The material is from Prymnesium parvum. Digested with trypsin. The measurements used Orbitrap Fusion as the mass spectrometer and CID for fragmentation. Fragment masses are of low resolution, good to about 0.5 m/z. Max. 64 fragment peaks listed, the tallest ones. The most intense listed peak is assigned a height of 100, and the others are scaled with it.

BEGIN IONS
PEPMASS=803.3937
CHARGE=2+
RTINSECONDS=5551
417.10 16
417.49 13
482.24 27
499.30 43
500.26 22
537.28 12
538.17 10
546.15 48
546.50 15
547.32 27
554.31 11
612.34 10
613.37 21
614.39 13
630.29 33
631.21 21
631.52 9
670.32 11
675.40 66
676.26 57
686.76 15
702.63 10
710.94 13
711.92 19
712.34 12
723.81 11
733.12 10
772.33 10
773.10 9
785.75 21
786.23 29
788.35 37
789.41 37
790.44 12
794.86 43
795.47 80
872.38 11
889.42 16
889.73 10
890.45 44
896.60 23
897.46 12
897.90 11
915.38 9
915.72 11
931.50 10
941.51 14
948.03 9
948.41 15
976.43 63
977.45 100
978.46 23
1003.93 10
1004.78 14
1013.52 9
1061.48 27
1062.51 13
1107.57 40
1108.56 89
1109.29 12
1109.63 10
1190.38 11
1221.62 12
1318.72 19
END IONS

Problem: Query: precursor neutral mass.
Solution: The expression (m/z − 1.00728) × 2 evaluates to 1604.773 Da.

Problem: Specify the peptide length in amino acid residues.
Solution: It contains 14 residues.

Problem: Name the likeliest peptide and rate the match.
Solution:
1. ALSNLMSTLEEQNR (very high)

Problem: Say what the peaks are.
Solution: y3 at 417.10, b5-NH3 at 482.24, b5 at 499.30, y4 at 546.15, y9++ at 554.31, b6-H2O at 612.34, b6-NH3 at 613.37, b6 at 630.29, y5 at 675.40, y6 at 788.35, y7-NH3 at 872.38, y7 at 889.42, b9 at 931.50, y8 at 976.43, y9 at 1107.57

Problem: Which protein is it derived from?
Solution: S1 motif domain-containing protein (AB1Y20_001434, A0AB34KBN9), residues 307 to 320.

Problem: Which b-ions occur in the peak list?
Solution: b5, b6 and b9.